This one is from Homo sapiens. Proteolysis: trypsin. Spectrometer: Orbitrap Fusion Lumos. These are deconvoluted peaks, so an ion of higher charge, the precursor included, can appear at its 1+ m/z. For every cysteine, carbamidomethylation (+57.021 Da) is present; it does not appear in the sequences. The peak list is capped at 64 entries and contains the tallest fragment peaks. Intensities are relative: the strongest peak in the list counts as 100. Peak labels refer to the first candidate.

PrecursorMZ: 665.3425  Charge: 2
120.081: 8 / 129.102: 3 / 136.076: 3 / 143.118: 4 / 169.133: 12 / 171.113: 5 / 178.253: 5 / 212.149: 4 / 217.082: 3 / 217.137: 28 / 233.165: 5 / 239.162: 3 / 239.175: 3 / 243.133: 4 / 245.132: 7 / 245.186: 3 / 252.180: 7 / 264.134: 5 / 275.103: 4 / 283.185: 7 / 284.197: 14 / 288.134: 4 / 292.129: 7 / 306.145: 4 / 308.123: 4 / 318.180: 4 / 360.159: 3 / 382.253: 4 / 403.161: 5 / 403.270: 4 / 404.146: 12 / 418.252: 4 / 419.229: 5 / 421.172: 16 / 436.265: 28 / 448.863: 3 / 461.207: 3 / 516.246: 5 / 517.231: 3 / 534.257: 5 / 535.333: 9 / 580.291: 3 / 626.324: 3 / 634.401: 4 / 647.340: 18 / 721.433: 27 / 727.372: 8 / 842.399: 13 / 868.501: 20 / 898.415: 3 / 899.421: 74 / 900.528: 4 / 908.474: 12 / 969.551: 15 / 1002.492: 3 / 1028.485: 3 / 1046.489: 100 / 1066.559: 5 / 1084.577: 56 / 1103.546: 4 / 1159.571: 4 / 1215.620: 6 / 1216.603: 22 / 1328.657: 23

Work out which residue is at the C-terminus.
K = lysine.

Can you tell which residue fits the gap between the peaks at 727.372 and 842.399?
The residue matching the gap of 115.027 is aspartate (D), residue mass 115.027.

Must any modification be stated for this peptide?
Yes, this peptide has a heavy SILAC label on K13.

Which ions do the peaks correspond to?
ion	m/z
y2 +GK(+8.01)	212.15
y3 +A	283.19
y4 +V	382.25
y6 +ED	626.32
y7 +T	727.37
y8 +D	842.40
y9 +G	899.42
y10 +F	1046.49
y11 +I	1159.57
y11^2	580.29
y12 +G	1216.60
b2 +LG	171.11
b3 +I	284.20
y10-H2O	1028.49
a2	143.12
int. GIF	318.18
int. FGDT	421.17
Imm-F	120.08

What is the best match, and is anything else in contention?
LGIFGDTEDVAGK(+8.01) (almost certain, 99%)

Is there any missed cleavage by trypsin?
Zero missed sites.

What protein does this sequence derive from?
Sarcoplasmic/endoplasmic reticulum calcium ATPase 3 (ATP2A3, Q93084), residues 639 to 651.

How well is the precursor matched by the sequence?
The calculated value is m/z 665.3424, and the resulting error is +0.1 ppm.